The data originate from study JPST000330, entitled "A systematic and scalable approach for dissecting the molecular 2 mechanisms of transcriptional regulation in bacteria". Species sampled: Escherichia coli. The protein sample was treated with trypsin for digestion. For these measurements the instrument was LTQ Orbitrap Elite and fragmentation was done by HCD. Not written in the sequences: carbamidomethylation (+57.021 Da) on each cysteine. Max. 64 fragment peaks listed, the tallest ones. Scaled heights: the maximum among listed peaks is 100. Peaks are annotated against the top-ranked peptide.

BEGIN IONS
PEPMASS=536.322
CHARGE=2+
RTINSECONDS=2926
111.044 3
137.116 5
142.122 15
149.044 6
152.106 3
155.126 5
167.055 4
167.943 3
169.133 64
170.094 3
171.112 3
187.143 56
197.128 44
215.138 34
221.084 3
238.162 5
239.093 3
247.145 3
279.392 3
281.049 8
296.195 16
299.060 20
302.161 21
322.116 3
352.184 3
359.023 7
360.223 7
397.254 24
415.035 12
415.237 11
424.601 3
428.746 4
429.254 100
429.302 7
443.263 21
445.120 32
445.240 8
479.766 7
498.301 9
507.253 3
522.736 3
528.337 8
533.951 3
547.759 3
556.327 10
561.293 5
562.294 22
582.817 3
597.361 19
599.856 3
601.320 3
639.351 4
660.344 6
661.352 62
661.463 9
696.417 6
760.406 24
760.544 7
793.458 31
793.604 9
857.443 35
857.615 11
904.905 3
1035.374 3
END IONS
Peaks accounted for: {"155.126": "y1", "302.161": "y2", "415.237": "y3", "429.254": "y7 2+", "479.766": "y8 2+", "215.138": "b2", "137.116": "y1-H2O", "238.162": "y2-CH4SO", "397.254": "y7-CH4SO 2+", "197.128": "b2-H2O", "187.143": "a2", "296.195": "int(PVV)", "360.223": "int(VFI)", "443.263": "int(PVVF)", "507.253": "int(VFIM[Oxidation])"}
First choice: ITPVVFIM[Oxidation]K[Label:13C(6)15N(2)]
P(correct): 0.99
Calculated monoisotopic mass: 1070.6289 Da
From protein: Dihydrolipoyllysine-residue acetyltransferase component of pyruvate dehydrogenase complex (aceF, P06959)
Taxon: Escherichia coli
Neutral mass: 1070.629 Da
Residues the ladder does not order: P3-F6